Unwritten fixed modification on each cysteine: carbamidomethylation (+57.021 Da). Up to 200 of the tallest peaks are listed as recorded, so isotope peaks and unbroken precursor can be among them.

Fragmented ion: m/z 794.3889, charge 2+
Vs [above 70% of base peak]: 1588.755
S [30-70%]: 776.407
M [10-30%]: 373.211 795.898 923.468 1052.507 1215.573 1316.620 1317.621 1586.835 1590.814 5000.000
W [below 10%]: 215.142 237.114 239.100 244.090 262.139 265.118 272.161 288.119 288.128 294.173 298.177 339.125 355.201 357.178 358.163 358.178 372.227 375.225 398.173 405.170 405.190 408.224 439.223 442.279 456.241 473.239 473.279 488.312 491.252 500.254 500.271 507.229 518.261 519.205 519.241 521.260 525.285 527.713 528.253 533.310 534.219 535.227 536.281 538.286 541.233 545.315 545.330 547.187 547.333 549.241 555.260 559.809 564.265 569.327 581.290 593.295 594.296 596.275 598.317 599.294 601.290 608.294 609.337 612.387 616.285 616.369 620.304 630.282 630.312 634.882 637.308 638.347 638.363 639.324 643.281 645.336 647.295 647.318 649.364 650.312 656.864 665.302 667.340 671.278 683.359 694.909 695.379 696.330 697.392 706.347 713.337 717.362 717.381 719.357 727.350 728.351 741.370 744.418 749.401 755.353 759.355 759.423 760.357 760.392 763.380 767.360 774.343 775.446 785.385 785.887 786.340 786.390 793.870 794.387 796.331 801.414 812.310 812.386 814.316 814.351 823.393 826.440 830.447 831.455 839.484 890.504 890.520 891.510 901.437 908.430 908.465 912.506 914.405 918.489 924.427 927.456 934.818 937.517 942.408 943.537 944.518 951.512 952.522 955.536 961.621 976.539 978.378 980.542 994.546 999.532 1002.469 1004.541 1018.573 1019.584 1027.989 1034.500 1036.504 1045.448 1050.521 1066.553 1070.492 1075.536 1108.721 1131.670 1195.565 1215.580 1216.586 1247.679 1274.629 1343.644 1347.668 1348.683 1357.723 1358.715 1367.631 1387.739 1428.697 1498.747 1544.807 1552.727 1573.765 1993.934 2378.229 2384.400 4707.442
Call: SAITYEFCAGIIDK
Assignment confidence: firm, 99%
Mods: only the fixed ones
Molecular formula: C71H110N16O23S
Mass error: -1.1 ppm
Matched intensity: 30%
Backbone bonds with an ion: 10 of 13
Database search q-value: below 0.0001
Stretches of unproven order: S1-I3, D13-K14
Fragment annotation: 262.139 -> y2+, 272.161 -> b3+, 355.201 -> b4-H2O+, 373.211 -> b4+, 375.225 -> y3+, 488.312 -> y4+, 518.261 -> b5-H2O+, 536.281 -> b5+, 541.233 -> internal-TYEF, 545.330 -> y5+, 599.294 -> y10-H2O++, 608.294 -> y10++, 616.369 -> y6+, 647.295 -> b6-H2O+, 650.312 -> y11-NH3++, 665.302 -> b6+, 706.347 -> y12-H2O++, 776.407 -> y7+, 785.385 -> parent-H2O++, 785.887 -> parent-H2O++ M+1, 786.390 -> parent-H2O++ M+2, 794.387 -> parent++, 812.386 -> b7+, 923.468 -> y8+, 1034.500 -> y9-H2O+, 1052.507 -> y9+, 1195.565 -> b11-H2O+, 1215.573 -> y10+, 1216.586 -> y10+ M+1, 1316.620 -> y11+, 1317.621 -> y11+ M+1

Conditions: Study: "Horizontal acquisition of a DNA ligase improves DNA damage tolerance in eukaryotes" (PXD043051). The biological material was derived from Adineta vaga. The sample: material: whole animal soluble protein extract. Peptides were produced with trypsin as the protease. Instrument | timsTOF Pro.